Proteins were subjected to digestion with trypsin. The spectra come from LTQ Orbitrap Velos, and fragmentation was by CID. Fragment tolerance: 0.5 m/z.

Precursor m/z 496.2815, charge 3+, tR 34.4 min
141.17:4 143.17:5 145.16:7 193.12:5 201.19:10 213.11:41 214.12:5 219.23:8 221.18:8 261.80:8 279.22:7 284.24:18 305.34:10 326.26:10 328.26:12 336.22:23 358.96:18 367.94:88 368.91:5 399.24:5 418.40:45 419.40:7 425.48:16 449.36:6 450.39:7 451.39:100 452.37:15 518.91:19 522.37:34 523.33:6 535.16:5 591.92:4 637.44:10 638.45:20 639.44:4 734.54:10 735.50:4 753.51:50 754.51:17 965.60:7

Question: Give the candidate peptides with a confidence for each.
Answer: {"[+304.2054]-LGYDPDAK[+304.2054]": 0.99}

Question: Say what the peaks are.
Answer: {"y1": 451.39, "y4++": 367.94, "b4": 753.51, "b1": 418.40, "y2": 522.37, "b3": 638.45, "b7++": 518.91, "y4-H2O++": 358.96, "b4 13C": 754.51, "y5++": 425.48, "y1 13C": 452.37, "y4": 734.54, "y3": 637.44, "y2++": 261.80, "b1 13C": 419.40, "b6": 965.60, "y2 13C": 523.33, "b3 13C": 639.44}

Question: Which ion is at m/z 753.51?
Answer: m/z 753.51: b4, the first 4 residues (LGYD), charge 1+.

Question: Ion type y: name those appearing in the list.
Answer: y1, y2, y3, y4 and y5.

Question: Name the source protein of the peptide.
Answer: WD repeat domain 46 (Wdr46, A0A8J8XQ12, Rattus norvegicus), residues 569 to 576.